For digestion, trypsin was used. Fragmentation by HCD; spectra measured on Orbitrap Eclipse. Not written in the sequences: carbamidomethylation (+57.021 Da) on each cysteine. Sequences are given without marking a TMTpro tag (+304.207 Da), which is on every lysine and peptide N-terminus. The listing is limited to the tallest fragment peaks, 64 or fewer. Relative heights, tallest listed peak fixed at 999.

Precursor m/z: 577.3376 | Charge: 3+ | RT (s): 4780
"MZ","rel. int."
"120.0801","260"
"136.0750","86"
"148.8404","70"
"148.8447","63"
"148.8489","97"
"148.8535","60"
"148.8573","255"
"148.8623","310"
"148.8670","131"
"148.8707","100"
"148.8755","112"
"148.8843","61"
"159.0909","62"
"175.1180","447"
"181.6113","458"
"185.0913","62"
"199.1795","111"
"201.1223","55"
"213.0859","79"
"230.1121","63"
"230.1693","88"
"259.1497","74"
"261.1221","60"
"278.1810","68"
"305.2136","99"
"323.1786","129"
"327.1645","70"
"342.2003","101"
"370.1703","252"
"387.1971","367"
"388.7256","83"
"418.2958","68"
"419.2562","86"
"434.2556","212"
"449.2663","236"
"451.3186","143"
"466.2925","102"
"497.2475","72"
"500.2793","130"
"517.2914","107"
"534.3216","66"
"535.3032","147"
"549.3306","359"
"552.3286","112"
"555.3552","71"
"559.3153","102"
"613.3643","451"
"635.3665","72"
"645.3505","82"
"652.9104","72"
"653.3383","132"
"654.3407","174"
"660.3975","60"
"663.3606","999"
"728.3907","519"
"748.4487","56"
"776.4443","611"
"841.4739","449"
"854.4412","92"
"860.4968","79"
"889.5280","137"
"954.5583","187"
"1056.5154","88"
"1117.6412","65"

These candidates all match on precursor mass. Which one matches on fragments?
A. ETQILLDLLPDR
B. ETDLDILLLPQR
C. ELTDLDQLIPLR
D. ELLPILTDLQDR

ETQILLDLLPDR, candidate A.

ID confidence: 99%
Ions assigned:
ion	m/z
y(1)	175.1180
PD-CO internal	185.0913
PD internal	213.0859
TQ internal	230.1121
tag ion	305.2136
LLD internal	342.2003
y(3)-NH3	370.1703
y(3)	387.1971
b(1)	434.2556
y(4)	500.2793
b(2)-H2O	517.2914
y(9)++	534.3216
b(2)	535.3032
y(5)	613.3643
a(3)	635.3665
b(3)-H2O	645.3505
b(3)	663.3606
y(6)	728.3907
a(4)	748.4487
b(4)	776.4443
y(7)	841.4739
b(5)	889.5280
y(8)	954.5583
b(7)	1117.6412